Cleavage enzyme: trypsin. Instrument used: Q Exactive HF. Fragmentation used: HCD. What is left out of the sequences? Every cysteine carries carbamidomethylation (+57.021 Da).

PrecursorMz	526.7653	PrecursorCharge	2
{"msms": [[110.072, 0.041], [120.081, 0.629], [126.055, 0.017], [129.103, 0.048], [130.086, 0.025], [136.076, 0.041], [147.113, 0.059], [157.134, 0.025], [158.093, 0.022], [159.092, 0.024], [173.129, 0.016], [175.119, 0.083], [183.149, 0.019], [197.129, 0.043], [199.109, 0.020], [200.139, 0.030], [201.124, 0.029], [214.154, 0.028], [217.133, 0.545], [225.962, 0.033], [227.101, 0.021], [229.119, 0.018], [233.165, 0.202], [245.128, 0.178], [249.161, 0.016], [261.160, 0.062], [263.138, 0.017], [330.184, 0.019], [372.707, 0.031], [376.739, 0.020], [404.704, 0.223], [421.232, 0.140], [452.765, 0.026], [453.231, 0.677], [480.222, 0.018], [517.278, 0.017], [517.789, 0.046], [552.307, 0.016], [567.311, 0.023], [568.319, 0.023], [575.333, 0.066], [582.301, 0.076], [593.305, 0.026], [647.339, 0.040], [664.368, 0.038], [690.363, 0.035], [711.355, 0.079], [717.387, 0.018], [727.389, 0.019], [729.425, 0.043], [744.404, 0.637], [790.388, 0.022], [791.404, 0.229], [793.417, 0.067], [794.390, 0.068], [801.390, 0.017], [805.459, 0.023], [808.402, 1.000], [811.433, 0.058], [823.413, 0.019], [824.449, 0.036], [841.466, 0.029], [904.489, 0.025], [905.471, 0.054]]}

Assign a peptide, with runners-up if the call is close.
FPPELM[+15.9949]FR - near certain, 98%

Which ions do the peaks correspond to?
ion	m/z
y1 +R	175.119
y4 +LM[+15.9949]F	582.301
y5 +E	711.355
y6 +P	808.402
y6++	404.704
y7++ +P	453.231
b2 +FP	245.128
y1-NH3	158.093
y6-CH4SO	744.404
y6-H2O	790.388
y6-CH4SO++	372.707
y7-CH4SO++	421.232
a2	217.133
int PE-CO	199.109
int PE	227.101
immonium F	120.081

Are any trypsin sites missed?
Zero missed sites.

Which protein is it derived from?
2-oxoadipate dehydrogenase complex component E1 (SMAX5B_009914, A0A2U9BWW6), residues 241 to 248; number of other genes with the same peptide: 2.

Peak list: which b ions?
b2.

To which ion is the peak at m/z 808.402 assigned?
For m/z 808.402, the assignment is y6: the last 6 residues (PELMFR), charge 1+.